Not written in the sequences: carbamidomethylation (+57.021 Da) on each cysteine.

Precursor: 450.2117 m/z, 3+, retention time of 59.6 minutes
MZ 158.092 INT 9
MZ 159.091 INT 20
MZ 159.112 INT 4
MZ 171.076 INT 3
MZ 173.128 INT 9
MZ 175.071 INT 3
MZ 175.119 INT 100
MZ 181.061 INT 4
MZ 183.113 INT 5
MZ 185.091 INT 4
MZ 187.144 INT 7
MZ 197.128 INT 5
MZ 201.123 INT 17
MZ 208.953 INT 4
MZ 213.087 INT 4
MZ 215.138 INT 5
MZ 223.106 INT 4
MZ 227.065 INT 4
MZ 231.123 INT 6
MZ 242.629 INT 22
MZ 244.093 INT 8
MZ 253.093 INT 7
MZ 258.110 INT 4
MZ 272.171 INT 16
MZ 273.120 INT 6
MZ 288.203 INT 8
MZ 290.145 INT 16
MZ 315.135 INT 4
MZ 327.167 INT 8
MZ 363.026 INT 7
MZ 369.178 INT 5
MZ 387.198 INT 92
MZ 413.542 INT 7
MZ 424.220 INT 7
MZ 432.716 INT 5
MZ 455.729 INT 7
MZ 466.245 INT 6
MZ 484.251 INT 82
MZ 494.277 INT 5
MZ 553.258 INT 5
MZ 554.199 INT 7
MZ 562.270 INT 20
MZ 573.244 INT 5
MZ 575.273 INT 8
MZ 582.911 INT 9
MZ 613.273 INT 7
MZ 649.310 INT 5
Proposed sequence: INLM[+15.9949]DFDPDPR
Confidence: 90%
Mods: oxidation on M4
Formula: C58H89N15O20S
Calculated monoisotopic mass: 1347.6129 Da
Backbone bonds with an ion: 4 of 10
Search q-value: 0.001
Protein match: Sodium/iodide cotransporter (Slc5a5, Q99PN0)
Taxon: Mus musculus
Stretches of unproven order: I1-D7
Fragment matches: 175.119 (y1) | 272.171 (y2) | 387.198 (y3) | 484.251 (y4) | 242.629 (y4++) | 158.092 (y1-NH3) | 466.245 (y4-H2O) | 185.091 (internal DP-CO) | 213.087 (internal DP)

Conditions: The biological material was derived from Mus musculus. Recorded for this sample: strain: conditionally immortalized mouse podocyte line; material: differentiated podocytes (cultured cells); treatment: dasatinib; dose: 2 µM; time: 1 h treatment; extract: phosphotyrosine immunoprecipitation, in-gel trypsin digest. Proteolysis: trypsin. Measurements were performed with Q Exactive as the instrument.